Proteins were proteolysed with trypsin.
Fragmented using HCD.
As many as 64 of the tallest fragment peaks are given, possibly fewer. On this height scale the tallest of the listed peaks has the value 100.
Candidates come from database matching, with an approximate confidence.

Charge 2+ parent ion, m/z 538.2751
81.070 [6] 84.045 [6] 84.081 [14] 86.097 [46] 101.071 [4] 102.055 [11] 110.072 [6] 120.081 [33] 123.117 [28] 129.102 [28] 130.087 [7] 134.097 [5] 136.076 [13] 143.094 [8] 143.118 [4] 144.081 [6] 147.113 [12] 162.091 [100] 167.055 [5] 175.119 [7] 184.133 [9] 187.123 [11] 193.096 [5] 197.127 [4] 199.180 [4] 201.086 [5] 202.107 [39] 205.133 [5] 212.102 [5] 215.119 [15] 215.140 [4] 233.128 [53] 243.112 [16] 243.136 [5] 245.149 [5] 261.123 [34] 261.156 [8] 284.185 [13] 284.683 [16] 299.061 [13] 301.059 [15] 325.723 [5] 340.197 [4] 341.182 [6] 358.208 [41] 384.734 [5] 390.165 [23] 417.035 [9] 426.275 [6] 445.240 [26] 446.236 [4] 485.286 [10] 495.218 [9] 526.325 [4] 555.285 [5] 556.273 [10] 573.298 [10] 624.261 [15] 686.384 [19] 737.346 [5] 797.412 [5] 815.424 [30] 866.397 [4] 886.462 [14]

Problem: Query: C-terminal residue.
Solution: That is lysine (K).

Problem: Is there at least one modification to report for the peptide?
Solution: Yes. Mods: acetylation on the N-terminus.

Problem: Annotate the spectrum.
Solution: y1 +K at 147.113; y2 +N at 261.156; y3 +P at 358.208; y4 +S at 445.240; y5 +Q at 573.298; y6 +L at 686.384; y7 +E at 815.424; y8 +A at 886.462; b2 +(+42.01)-FA at 261.123; b3 +E at 390.165; y1-H2O at 129.102; y1-NH3 at 130.087; y3-H2O at 340.197; y3-NH3 at 341.182; y5-H2O at 555.285; y5-NH3 at 556.273; y7-H2O at 797.412; b2-H2O at 243.112; a1 at 162.091; a2 at 233.128; int. AE at 201.086; int. PN at 212.102; imm E-H2O at 84.045; imm K-NH3 at 84.081; imm L/I at 86.097; imm Q at 101.071; imm E at 102.055; imm F at 120.081

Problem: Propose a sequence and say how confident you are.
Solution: (+42.01)-FAELQSPNK [85%]

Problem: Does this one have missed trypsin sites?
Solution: None present.

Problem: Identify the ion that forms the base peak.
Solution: The signal at m/z 162.091 corresponds to a1, namely the first residue (F), charge 1+, minus CO.

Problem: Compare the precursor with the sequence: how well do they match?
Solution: Theory gives m/z 538.2746; the error is then +1.0 ppm.

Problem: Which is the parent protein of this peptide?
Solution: Cytosolic non-specific dipeptidase (Cndp2, Q9D1A2), residues 365 to 373.